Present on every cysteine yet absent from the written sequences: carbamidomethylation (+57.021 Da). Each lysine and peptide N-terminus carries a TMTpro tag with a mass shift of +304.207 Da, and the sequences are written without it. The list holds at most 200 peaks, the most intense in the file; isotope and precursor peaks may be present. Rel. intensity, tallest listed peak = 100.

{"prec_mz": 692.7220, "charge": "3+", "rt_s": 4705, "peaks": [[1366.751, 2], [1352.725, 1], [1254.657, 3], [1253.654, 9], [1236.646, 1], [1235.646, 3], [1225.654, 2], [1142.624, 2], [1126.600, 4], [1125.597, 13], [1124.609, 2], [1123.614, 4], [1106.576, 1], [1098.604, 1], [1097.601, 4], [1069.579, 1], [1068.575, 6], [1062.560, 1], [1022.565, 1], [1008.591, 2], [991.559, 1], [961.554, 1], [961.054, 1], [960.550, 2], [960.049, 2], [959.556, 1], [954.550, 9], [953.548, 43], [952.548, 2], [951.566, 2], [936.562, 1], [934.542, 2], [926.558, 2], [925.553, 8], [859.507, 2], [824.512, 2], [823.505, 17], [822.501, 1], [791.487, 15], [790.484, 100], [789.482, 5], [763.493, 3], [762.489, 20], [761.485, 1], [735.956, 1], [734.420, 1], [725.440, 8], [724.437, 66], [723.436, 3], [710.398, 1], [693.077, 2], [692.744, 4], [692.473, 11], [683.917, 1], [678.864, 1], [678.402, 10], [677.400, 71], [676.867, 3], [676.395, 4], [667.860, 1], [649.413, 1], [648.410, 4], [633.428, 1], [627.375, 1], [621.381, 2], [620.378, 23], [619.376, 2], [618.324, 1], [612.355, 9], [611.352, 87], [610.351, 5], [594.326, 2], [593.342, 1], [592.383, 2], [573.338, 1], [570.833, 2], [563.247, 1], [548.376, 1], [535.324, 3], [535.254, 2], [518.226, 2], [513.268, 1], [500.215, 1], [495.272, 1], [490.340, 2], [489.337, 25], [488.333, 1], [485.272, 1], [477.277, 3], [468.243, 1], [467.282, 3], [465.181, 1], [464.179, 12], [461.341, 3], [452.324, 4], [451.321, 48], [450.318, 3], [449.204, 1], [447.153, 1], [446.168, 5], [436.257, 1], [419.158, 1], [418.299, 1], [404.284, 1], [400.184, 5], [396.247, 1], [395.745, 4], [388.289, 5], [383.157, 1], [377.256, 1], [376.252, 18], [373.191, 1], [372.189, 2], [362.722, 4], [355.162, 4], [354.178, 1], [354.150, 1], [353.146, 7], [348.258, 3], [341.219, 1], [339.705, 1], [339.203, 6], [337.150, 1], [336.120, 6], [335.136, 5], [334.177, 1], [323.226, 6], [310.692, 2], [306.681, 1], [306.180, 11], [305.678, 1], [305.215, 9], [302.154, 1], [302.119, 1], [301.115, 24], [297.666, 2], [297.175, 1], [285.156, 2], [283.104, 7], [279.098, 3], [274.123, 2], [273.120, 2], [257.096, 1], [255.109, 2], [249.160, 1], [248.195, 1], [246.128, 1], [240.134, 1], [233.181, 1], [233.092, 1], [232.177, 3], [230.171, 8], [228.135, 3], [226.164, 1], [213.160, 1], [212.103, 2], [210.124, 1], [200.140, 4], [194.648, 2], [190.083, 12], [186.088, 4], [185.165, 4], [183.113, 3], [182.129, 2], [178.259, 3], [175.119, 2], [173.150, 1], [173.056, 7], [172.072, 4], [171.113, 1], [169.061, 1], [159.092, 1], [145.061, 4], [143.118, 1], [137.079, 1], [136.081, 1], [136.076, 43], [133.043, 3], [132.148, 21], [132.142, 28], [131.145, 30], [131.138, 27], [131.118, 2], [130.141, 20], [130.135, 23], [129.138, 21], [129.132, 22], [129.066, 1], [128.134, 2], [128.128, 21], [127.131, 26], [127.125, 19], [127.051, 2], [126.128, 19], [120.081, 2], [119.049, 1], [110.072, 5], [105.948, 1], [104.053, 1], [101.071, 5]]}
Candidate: ALMGLYN[Deamidated]GQVLCK
ID confidence: 0.99
Protein match: Trifunctional enzyme subunit alpha, mitochondrial (Hadha, Q8BMS1)
Position in protein: 338-350
Species: Mus musculus
Peak labels:
101.07 → Imm-Q
104.05 → Imm-M
126.13 → tag reporter
127.13 → tag reporter
127.13 → tag reporter
128.13 → tag reporter
128.13 → tag reporter
129.13 → tag reporter
129.14 → tag reporter
130.14 → tag reporter
130.14 → tag reporter
131.14 → tag reporter
131.15 → tag reporter
132.14 → tag reporter
132.15 → tag reporter
133.04 → Imm-C(cam)
136.08 → Imm-Y
137.08 → Imm-Y+i
143.12 → int GL-CO
145.06 → int N[Deamidated]G-CO
171.11 → int GL
173.06 → int N[Deamidated]G
185.17 → int VL-CO
186.09 → int GQ
200.14 → int QV-CO
213.16 → int VL
226.16 → y1^2
228.14 → int QV
246.13 → int LC-CO
274.12 → int LC
279.10 → int YN[Deamidated]
285.16 → int GQV
297.67 → y2-NH3^2
301.12 → int N[Deamidated]GQ
302.12 → int N[Deamidated]GQ+i
302.15 → int LMG
305.22 → whole tag
306.18 → y2^2
306.68 → y2^2+i
334.18 → int GLY
336.12 → int YN[Deamidated]G
341.22 → int QVL
348.26 → a1
362.72 → y3^2
373.19 → int VLC
376.25 → b1
377.26 → b1+i
400.18 → int N[Deamidated]GQV
449.20 → int GLYN[Deamidated]
451.32 → y1
452.32 → y1+i
461.34 → a2
464.18 → int YN[Deamidated]GQ
465.18 → int YN[Deamidated]GQ+i
489.34 → b2
490.34 → b2+i
592.38 → a3
593.34 → y2-H2O
594.33 → y2-NH3
611.35 → y2
612.36 → y2+i
620.38 → b3
621.38 → b3+i
677.40 → b4
678.40 → b4+i
724.44 → y3
725.44 → y3+i
762.49 → a5
763.49 → a5+i
790.48 → b5
791.49 → b5+i
823.51 → y4
824.51 → y4+i
925.55 → a6
926.56 → a6+i
934.54 → y5-NH3
951.57 → y5
953.55 → b6
954.55 → b6+i
991.56 → y6-NH3
1008.59 → y6
1068.58 → b7
1069.58 → b7+i
1097.60 → a8
1098.60 → a8+i
1106.58 → y7-NH3
1123.61 → y7
1124.61 → y7+i
1125.60 → b8
1126.60 → b8+i
1225.65 → a9
1235.65 → b9-H2O
1236.65 → b9-H2O+i
1253.65 → b9
1254.66 → b9+i
1352.73 → b10

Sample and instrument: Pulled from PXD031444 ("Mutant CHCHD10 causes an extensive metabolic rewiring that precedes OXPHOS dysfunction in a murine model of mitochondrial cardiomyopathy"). Species sampled: Mus musculus. Digestion was done with trypsin. Setup: Orbitrap Fusion Lumos, HCD.